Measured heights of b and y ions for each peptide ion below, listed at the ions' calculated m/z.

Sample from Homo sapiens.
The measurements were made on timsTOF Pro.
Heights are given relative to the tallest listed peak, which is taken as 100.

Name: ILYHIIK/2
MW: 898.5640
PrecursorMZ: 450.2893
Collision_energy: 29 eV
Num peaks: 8
260.197 25 y2
373.281 32 y3
510.340 56 y4
527.298 72 b4
640.382 82 b5
673.403 100 y5
753.466 22 b6
786.487 66 y6

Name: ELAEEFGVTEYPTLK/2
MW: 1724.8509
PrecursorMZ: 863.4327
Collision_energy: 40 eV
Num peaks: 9
458.297 79 y4
621.361 65 y5
851.451 31 y7
875.415 38 b8
950.519 35 y8
1007.541 100 y9
1154.609 49 y10
1268.568 32 b11
1412.694 41 y12

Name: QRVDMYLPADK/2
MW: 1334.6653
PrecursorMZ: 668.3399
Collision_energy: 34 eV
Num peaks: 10
262.140 70 y2
430.230 49 y4
499.262 100 b4
543.314 53 y5
630.303 65 b5
793.366 48 b6
837.417 21 y7
906.450 44 b7
1003.503 52 b8
1051.513 49 y9

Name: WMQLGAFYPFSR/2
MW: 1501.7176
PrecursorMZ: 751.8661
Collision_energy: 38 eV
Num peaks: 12
409.219 100 y3
446.186 89 b3
506.272 57 y4
559.270 97 b4
669.336 56 y5
687.328 73 b6
816.404 94 y6
887.441 66 y7
944.462 45 y8
1057.547 90 y9
1185.605 46 y10
1316.646 10 y11

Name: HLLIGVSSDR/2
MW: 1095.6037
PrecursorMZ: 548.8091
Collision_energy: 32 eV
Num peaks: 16
251.150 17 b2
290.146 1 y2
364.234 9 b3
377.178 3 y3
464.210 6 y4
477.318 5 b4
534.340 3 b5
563.278 4 y5
620.300 28 y6
633.408 3 b6
720.440 1 b7
733.384 41 y7
807.472 1 b8
846.468 100 y8
922.499 2 b9
959.552 30 y9

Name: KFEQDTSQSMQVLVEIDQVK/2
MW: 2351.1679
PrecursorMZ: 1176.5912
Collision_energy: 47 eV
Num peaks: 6
489.267 100 y4
602.351 9 y5
731.393 78 y6
830.462 42 y7
943.546 78 y8
1310.568 26 b11

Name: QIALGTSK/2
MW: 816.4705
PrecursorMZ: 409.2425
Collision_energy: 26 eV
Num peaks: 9
234.145 36 y2
242.150 53 b2
313.187 35 b3
335.193 42 y3
392.214 58 y4
505.298 100 y5
576.335 29 y6
671.372 38 b7
689.419 37 y7